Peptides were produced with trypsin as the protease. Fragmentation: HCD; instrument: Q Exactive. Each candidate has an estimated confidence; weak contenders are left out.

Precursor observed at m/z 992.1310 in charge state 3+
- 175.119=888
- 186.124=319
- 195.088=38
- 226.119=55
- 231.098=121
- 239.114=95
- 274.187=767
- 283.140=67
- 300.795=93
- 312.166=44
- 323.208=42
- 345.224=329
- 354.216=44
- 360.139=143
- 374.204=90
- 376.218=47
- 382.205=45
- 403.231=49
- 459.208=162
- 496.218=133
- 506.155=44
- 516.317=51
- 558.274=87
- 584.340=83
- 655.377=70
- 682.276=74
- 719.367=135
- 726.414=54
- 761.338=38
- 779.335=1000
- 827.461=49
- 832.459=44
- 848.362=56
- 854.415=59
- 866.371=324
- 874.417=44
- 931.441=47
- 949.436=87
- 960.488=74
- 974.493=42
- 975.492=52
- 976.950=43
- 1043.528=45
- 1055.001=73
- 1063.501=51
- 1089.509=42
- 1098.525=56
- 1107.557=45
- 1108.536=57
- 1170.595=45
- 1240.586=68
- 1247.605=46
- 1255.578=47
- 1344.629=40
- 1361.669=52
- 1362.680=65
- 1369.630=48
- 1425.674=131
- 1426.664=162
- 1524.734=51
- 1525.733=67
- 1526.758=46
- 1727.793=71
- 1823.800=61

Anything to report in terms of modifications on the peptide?
Modified: yes (oxidation on M10, carbamidomethylation on C11 and trioxidation on C26).

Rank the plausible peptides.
{"TSGKPIAATM(+15.99)C(+57.02)IGPEGDLHGVSPGEC(+47.98)AVR": "90%"}

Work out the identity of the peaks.
779.335,y7
175.119,y1
274.187,y2
345.224,y3
866.371,y8
186.124,int. GK
496.218,y4
374.204,b4
584.340,b6
682.276,y6
1055.001,b21(2+)
655.377,b7
1098.525,b22(2+)
848.362,y8-18
726.414,b8
827.461,b9
1255.578,y12-17
1247.605,b12
506.155,int. PGEC(+47.98)A
1089.509,b22-18(2+)
974.493,b10
195.088,int. HG

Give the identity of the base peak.
Ion y7 is the peak at m/z 779.335: the last 7 residues (PGECAVR), charge 1+.

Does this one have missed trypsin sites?
Zero missed sites.